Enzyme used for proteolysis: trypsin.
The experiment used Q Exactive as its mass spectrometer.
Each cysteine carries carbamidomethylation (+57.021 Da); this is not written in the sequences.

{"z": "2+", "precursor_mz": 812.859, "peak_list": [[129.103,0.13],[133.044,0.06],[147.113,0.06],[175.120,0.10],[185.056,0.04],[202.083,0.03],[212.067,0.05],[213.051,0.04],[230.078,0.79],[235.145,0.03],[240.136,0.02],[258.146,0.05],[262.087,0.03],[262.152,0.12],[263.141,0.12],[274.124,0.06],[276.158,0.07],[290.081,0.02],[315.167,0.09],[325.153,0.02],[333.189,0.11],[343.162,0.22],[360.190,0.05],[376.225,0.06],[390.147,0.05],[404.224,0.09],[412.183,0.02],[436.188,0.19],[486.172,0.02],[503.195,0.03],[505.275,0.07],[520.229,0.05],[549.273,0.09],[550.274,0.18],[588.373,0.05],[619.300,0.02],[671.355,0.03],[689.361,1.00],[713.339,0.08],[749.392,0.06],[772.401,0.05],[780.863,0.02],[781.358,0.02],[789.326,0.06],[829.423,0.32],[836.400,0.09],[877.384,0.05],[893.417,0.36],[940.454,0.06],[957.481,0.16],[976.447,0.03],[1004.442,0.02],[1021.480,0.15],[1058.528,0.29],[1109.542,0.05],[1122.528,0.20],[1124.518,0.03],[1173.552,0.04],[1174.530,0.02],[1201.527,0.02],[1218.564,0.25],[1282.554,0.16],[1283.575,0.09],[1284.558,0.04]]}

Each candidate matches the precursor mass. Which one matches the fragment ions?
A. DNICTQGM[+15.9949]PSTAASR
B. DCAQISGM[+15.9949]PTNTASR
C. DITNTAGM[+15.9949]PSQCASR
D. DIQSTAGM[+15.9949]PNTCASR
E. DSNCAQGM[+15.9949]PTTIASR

Best fit: A
The counts of b and y ions that match are 15 for A, 4 for B, 4 for C, 3 for D and 3 for E.

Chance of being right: 99%
Peak annotations: 133.044 is C(cam) immonium; 175.120 is y1; 202.083 is a2; 212.067 is b2-H2O; 213.051 is b2-NH3; 230.078 is b2; 262.087 is internal CT; 262.152 is y2; 274.124 is internal IC; 315.167 is a3; 325.153 is b3-H2O; 333.189 is y3; 343.162 is b3; 390.147 is internal CTQ; 404.224 is y4; 486.172 is b4-NH3; 503.195 is b4; 505.275 is y5; 671.355 is y7-H2O; 689.361 is y7; 772.401 is y8-CH4SO; 780.863 is parent-CH4SO++; 781.358 is parent-CH4SO++ isotope; 789.326 is b7; 829.423 is y9-CH4SO; 836.400 is y8; 893.417 is y9; 957.481 is y10-CH4SO; 1004.442 is y10-NH3; 1021.480 is y10; 1058.528 is y11-CH4SO; 1122.528 is y11; 1218.564 is y12-CH4SO; 1282.554 is y12